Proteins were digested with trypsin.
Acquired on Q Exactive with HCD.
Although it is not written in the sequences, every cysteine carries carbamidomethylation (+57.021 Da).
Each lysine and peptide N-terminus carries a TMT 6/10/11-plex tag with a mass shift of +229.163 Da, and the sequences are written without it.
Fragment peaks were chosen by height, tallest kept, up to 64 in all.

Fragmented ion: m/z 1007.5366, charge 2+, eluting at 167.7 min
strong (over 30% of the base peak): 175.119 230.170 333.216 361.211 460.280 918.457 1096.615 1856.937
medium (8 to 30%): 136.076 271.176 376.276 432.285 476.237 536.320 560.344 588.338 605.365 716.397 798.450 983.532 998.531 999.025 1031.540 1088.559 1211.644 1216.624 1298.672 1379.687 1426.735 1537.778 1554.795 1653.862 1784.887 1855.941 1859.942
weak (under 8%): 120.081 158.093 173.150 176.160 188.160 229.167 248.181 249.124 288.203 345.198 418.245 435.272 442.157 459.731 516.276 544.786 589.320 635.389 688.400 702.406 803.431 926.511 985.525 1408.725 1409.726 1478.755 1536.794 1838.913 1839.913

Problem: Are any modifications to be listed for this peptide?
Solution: No, nothing to report.

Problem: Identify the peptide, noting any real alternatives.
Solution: MVQQSDLGQYVTFLR
Estimated probability: 99%

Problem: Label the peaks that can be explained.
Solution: 230.170 tag ion; 361.211 b1; 1096.615 y9; 918.457 b6; 460.280 b2; 333.216 a1; 175.119 y1; 588.338 b3; 1216.624 b9; 1653.862 y14; 432.285 a2; 1298.672 y11; 716.397 b4; 1554.795 y13; 1426.735 y12; 983.532 y8; 999.025 p-NH3++; 1537.778 y13-NH3; 136.076 Imm-Y; 1031.540 b7; 536.320 y4; 271.176 y2-NH3; 1379.687 b10; 1088.559 b8; 560.344 a3; 798.450 y6; 998.531 p-H2O++; 1211.644 y10; 1536.794 y13-H2O; 803.431 b5; 688.400 a4; 120.081 Imm-F; 1409.726 y12-H2O 13C; 418.245 y3-NH3; 158.093 y1-NH3; 635.389 y5; 288.203 y2; 249.124 int(TF); 435.272 y3; 1478.755 b11; 926.511 y7; 1408.725 y12-H2O

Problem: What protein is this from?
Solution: Alpha-1,3/1,6-mannosyltransferase ALG2 (ALG2, Q9H553), residues 287 to 301.

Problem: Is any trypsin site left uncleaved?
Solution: Zero missed sites.